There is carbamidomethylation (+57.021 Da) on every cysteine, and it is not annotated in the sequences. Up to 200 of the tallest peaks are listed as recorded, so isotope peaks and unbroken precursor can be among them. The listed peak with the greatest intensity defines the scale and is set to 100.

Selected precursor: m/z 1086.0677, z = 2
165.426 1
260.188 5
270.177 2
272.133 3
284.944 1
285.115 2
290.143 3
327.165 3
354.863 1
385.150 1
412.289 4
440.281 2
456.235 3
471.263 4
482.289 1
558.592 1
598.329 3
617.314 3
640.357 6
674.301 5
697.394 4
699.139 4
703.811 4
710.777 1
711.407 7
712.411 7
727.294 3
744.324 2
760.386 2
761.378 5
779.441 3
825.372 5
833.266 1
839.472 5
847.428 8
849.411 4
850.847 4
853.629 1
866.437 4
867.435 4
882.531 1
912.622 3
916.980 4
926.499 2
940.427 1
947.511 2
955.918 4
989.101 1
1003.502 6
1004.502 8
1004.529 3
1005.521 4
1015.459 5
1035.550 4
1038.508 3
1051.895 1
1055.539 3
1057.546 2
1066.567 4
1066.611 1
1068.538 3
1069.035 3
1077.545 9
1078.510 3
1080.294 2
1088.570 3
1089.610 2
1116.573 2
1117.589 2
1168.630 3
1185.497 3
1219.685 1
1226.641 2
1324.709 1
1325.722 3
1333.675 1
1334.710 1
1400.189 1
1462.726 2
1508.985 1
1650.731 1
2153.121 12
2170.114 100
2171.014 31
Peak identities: 270.177 [b3]; 440.281 [b5]; 640.357 [b7]; 711.407 [b8]; 760.386 [y7]; 839.472 [b10]; 847.428 [y8]; 866.437 [y18²⁺]; 926.499 [b11]; 1003.502 [y10]; 1055.539 [b12]; 1077.545 [p-NH3²⁺]; 1116.573 [y11]; 1168.630 [b13]; 1324.709 [b15]
Candidate: VLGAVEAAGASEIGVSANDEAIK
Confidence in the match: fairly high
Mods: none; Monoisotopic mass: 2170.1117 Da; Precursor error: +4.2 ppm; Bonds covered: 10 of 22; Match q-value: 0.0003; Organism: Caulobacter vibrioides; Residues the ladder does not order: V1-G3, A4-V5, E6-A7, G9-A10, G14-V15, A17-K23

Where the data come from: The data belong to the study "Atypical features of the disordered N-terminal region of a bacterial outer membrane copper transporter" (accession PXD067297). Sample: Caulobacter vibrioides NA1000. Sample conditions: strain: NA1000; medium: PYE. The digesting enzyme was trypsin. The instrument used was timsTOF Pro.